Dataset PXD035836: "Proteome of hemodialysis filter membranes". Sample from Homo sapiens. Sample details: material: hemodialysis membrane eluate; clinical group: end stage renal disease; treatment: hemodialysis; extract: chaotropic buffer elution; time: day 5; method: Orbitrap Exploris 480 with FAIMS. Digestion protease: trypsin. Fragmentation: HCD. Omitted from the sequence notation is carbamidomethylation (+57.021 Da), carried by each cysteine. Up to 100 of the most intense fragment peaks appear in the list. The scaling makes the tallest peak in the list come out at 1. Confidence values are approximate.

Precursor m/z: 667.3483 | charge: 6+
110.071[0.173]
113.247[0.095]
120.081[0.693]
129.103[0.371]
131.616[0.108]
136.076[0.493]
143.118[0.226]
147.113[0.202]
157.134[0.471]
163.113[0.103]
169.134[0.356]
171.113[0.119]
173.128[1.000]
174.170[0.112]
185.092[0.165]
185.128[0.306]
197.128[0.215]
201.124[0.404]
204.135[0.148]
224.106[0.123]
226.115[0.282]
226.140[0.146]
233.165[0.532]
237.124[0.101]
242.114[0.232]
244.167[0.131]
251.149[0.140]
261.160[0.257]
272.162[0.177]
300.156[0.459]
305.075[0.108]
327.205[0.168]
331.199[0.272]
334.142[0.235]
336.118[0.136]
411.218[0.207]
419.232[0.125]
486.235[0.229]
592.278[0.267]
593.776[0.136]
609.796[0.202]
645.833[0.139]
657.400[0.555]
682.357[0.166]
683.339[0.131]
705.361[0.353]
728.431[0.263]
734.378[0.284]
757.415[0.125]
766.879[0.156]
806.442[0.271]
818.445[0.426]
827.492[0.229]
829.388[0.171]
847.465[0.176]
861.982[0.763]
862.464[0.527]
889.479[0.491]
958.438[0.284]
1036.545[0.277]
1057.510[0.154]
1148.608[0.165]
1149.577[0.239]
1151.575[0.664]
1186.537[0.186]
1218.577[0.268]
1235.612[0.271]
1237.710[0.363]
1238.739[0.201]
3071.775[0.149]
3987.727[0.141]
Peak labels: y17(2+) at 861.982, imm F at 120.081, y6 at 657.400, a2 at 233.165, imm Y at 136.076, internal-EAV at 300.156, y1-H2O at 129.103, y12 at 1237.710, y3 at 331.199, b10 at 1218.577, y7 at 728.431, b2 at 261.160, internal-PGS at 242.114, y8 at 827.492, internal-PGSPF at 486.235, y1 at 147.113, b10(2+) at 609.796, y5-NH3(2+) at 272.162, internal-PTK at 327.205, internal-YDG at 336.118
Best candidate: FLPREEGPYEVEVTYDGVPVPGSPFPLEAVAPTKPSK
Confidence: 0.90
Elemental formula: C186H280N42O56
Theoretical neutral mass: 3998.0353 Da
Bonds covered: 9 of 36
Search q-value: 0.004
Stretches of unproven order: F1-L2, P3-E10, V11-V20, P21-F25, P26-A29, P32-K34, P35-S36